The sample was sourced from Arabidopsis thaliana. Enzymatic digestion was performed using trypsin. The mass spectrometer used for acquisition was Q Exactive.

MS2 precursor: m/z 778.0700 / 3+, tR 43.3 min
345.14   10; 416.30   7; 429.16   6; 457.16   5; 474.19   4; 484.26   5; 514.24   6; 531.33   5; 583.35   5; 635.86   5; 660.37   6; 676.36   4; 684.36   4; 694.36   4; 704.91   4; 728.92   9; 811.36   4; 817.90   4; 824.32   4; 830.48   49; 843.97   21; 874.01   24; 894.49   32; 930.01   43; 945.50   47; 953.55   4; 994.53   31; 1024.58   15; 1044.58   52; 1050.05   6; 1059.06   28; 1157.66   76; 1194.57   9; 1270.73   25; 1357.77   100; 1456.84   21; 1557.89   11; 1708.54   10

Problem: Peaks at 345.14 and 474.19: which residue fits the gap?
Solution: With a residue mass of 129.04, glutamate (E) matches the gap of 129.05.

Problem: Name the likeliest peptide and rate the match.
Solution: TNEEATETVSILVDGLEDRIK 99%

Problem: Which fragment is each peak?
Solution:
- 416.30: y3
- 531.33: y4
- 660.37: y5
- 830.48: y7
- 945.50: y8
- 1044.58: y9
- 1157.66: y10
- 1270.73: y11
- 635.86: y11^2+
- 1357.77: y12
- 1456.84: y13
- 728.92: y13^2+
- 1557.89: y14
- 843.97: y15^2+
- 894.49: y16^2+
- 930.01: y17^2+
- 994.53: y18^2+
- 1059.06: y19^2+
- 345.14: b3
- 474.19: b4
- 1050.05: y19-H2O^2+
- 457.16: b4-NH3

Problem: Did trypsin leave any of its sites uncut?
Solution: It contains 1, located after R19.

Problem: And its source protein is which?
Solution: UPF0496 protein At3g28270 (At3g28270, Q9LHD9), residues 290 to 310 (shared; other genes: 2).

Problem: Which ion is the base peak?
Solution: The peak at m/z 1357.77 belongs to y12, i.e. the last 12 residues (SILVDGLEDRIK), charge 1+.